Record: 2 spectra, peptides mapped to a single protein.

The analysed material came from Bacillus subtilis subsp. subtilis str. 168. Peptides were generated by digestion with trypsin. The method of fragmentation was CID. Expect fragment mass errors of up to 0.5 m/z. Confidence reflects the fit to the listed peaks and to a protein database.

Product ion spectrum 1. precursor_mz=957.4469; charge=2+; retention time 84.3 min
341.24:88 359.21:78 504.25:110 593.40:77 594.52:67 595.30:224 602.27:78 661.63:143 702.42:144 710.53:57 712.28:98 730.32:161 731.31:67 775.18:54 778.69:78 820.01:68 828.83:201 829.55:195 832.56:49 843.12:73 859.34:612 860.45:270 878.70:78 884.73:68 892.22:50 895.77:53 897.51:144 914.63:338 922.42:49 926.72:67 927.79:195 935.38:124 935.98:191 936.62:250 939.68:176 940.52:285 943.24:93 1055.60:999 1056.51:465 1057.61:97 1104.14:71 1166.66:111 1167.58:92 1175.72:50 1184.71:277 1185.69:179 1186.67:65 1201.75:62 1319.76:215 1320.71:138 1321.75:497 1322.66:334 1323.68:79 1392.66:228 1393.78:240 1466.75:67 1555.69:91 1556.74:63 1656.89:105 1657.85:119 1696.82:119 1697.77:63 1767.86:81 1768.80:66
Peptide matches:
- [Carbamidomethyl]-TVTYAHEPFTDFTEAK (confidence 85%)
Marked peaks:
595.30	y5
710.53	y6
1055.60	y9
1184.71	y10
1321.75	y11
661.63	y11++
1392.66	y12
1555.69	y13
778.69	y13++
1656.89	y14
828.83	y14++
878.70	y15++
359.21	b3
593.40	b5
730.32	b6
859.34	b7
1319.76	b11
1466.75	b12
1696.82	b14
1767.86	b15
940.52	y8-H2O
1166.66	y10-H2O
820.01	y14-H2O++
341.24	b3-H2O
504.25	b4-H2O
712.28	b6-H2O
702.42	a6
731.31	b6 M+1
860.45	b7 M+1
1056.51	y9 M+1
1167.58	y10-H2O M+1
1185.69	y10 M+1
1320.71	b11 M+1
1322.66	y11 M+1
1393.78	y12 M+1
1556.74	y13 M+1
1657.85	y14 M+1
1697.77	b14 M+1
1768.80	b15 M+1

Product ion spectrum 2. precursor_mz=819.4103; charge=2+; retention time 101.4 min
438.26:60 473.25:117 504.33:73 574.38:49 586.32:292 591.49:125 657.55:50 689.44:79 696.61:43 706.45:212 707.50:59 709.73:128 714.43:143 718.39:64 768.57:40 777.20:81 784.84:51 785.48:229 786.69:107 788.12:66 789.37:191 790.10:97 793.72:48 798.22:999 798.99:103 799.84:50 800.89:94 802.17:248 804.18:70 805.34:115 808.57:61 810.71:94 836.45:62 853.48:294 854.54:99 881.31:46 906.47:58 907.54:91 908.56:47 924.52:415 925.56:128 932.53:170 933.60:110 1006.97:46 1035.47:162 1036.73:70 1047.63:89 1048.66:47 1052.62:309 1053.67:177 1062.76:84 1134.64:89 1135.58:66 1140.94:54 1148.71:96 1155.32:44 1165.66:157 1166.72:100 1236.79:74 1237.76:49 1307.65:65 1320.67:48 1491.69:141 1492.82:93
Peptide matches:
- AMQAALQAFDSWK[Carbamyl]K (confidence 90%)
Marked peaks:
504.33	y3
591.49	y4
706.45	y5
853.48	y6
924.52	y7
1052.62	y8
1165.66	y9
1236.79	y10
1307.65	y11
718.39	y12++
473.25	b5
586.32	b6
714.43	b7
785.48	b8
932.53	b9
1047.63	b10
1134.64	b11
1320.67	b12
1491.69	b13
689.44	y5-NH3
836.45	y6-NH3
906.47	y7-H2O
907.54	y7-NH3
1035.47	y8-NH3
1148.71	y9-NH3
768.57	b8-NH3
810.71	p-H2O++
707.50	y5 M+1
854.54	y6 M+1
908.56	y7-NH3 M+1
925.56	y7 M+1
933.60	b9 M+1
1048.66	b10 M+1
1053.67	y8 M+1
1135.58	b11 M+1
1166.72	y9 M+1
1237.76	y10 M+1
1492.82	b13 M+1

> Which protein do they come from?
1-pyrroline-5-carboxylate dehydrogenase (rocA, P39634).

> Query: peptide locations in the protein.
TVTYAHEPFTDFTEAK (2-17), AMQAALQAFDSWKK (78-91).

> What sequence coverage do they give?
30 of the 515 residues, or 6%.